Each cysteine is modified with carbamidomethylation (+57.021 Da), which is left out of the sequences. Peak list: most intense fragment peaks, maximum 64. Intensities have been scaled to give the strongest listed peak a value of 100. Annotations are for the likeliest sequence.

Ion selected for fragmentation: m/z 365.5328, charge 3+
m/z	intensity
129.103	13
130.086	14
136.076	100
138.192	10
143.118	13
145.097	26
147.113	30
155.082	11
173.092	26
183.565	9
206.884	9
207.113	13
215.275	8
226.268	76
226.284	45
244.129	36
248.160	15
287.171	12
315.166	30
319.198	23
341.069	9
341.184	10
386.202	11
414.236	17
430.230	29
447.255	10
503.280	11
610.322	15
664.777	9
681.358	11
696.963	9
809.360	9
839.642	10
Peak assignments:
* 147.11 = y1 +K
* 248.16 = y2 +T
* 319.20 = y3 +A
* 447.26 = y4 +Q
* 610.32 = y5 +Y
* 681.36 = y6 +A
* 341.18 = y6²⁺
* 173.09 = b2 +TA
* 244.13 = b3 +A
* 315.17 = b4 +A
* 414.24 = b5 +V
* 129.10 = y1-H2O
* 130.09 = y1-NH3
* 430.23 = y4-NH3
* 155.08 = b2-H2O
* 145.10 = a2
* 287.17 = a4
* 136.08 = imm Y
Suggested sequence: TAAAVAYQATK
Estimated probability: 99%
Runners-up: none close
Mods: none
Calculated mass: 1093.5768 Da
Share of listed intensity explained: 63%
Bond coverage: 9 of 10
Neutral mass: 1093.577 Da
Order not shown by the fragments: T1-A2

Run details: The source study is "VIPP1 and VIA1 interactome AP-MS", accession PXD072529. The study covers Synechocystis sp. PCC 6803 and Chlamydomonas reinhardtii. Sample conditions: extract: co-immunoprecipitation eluate, in-gel trypsin digest. Digestion: trypsin. Fragmented by HCD.